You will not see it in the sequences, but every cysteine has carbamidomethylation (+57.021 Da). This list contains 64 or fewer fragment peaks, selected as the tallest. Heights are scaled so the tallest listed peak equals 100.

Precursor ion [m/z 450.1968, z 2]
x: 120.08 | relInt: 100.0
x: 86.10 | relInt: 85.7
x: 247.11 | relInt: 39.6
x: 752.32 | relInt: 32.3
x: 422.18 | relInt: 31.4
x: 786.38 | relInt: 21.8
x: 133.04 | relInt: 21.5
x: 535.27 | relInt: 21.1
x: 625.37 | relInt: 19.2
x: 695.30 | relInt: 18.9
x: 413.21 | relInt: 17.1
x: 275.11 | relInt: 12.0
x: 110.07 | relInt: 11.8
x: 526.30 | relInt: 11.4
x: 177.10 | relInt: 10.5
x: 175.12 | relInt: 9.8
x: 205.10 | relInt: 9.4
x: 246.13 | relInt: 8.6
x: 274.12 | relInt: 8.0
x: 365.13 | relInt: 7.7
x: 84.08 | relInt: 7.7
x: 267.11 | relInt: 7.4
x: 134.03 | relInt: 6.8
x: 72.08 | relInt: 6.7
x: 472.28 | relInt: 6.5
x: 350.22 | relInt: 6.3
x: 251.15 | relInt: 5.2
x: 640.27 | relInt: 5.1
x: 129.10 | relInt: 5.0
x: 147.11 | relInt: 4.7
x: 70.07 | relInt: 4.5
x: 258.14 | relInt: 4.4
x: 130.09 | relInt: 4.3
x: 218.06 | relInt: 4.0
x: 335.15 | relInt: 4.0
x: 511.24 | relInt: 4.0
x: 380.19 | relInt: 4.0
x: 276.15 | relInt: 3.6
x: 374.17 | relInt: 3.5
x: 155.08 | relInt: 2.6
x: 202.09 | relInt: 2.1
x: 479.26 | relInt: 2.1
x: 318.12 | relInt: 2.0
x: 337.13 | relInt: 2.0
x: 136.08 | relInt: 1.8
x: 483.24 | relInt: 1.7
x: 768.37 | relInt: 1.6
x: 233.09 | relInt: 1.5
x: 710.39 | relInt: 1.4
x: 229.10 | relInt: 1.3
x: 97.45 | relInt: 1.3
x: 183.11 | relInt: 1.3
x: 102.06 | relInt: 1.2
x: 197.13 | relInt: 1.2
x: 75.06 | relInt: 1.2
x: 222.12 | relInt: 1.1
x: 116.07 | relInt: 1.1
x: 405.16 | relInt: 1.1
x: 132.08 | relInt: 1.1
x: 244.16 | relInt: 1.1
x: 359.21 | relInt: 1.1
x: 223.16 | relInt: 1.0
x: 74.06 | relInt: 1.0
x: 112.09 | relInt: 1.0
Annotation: 175.12: y1 +R, 335.15: y2 +C, 422.18: y3 +S, 535.27: y4 +L, 695.30: y5 +C, 752.32: y6 +G, 205.10: b2 +FG, 365.13: b3 +C, 318.12: y2-NH3, 405.16: y3-NH3, 177.10: a2, 337.13: a3, 218.06: internal GC, 246.13: internal CL-CO, 274.12: internal CL, 86.10: imm. L/I, 112.09: imm. R-NH3, 120.08: imm. F, 133.04: imm. C(cam)
Putative peptide: FGCLSCR
Match confidence: 99%
PTMs: only the fixed ones
Chemical formula: C36H58N12O11S2
Calculated mass: 898.3789 Da
Error: +0.1 ppm
Matched intensity: 60%
Backbone bonds with an ion: 6 of 6
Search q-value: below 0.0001
Neutral mass: 898.379 Da

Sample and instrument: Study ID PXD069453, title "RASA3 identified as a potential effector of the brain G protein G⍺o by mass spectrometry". Organism: Mus musculus. The study asks whether activated Gαo directly binds effector proteins in the brain. Gαo complexes were immunopurified from mouse brain lysates pretreated with GDP or GTPγS, with control IgG immunoprecipitations as negative controls, in triplicate, and analysed by LC-MS/MS to find proteins enriched with active Gαo. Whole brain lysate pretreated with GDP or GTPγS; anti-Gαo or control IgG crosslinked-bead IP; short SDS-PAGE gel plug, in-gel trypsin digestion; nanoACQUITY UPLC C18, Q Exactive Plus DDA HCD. Sample details: material: whole brain lysate immunoprecipitate; treatment: control IgG IP; extract: gel plug in-gel tryptic digest. Proteolysis: trypsin. Acquisition instrument: Q Exactive Plus.